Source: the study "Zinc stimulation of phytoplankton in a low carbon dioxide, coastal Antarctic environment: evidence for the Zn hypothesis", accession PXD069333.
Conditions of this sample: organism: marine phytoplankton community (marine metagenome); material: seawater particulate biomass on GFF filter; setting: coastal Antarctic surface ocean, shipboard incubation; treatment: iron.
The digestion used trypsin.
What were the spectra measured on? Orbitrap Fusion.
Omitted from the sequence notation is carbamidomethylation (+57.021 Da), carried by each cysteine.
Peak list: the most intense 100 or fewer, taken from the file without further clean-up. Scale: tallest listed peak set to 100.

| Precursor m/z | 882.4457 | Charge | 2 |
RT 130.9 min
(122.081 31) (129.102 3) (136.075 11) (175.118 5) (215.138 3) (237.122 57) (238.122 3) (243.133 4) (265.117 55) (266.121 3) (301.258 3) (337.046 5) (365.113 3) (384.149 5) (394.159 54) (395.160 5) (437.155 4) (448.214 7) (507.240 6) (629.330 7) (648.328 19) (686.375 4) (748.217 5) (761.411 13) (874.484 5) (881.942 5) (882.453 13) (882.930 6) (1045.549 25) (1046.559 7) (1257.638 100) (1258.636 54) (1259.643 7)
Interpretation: TYELPDGNIITVGSER
ID confidence: 99%
Not ruled out: none close
Formula: C76H122N20O28
Calculated monoisotopic mass: 1762.8737 Da
Share of listed intensity explained: 83%
Cleavages seen: 8 of 15
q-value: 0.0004
Precursor neutral mass: 1762.877 Da
Order taken from the database: T1-Y2, P5-D6, G7-I9, T11-V12, G13-E15
Peak identities:
- 136.075: Y immonium
- 175.118: y1
- 215.138: int IT
- 237.122: a2
- 243.133: int EL
- 265.117: b2
- 266.121: b2+i
- 384.149: int PDGN
- 394.159: b3
- 395.160: b3+i
- 448.214: y4
- 507.240: b4
- 629.330: y12^2
- 648.328: y6
- 761.411: y7
- 1045.549: y10
- 1046.559: y10+i
- 1257.638: y12
- 1258.636: y12+i
- 1259.643: y12+2i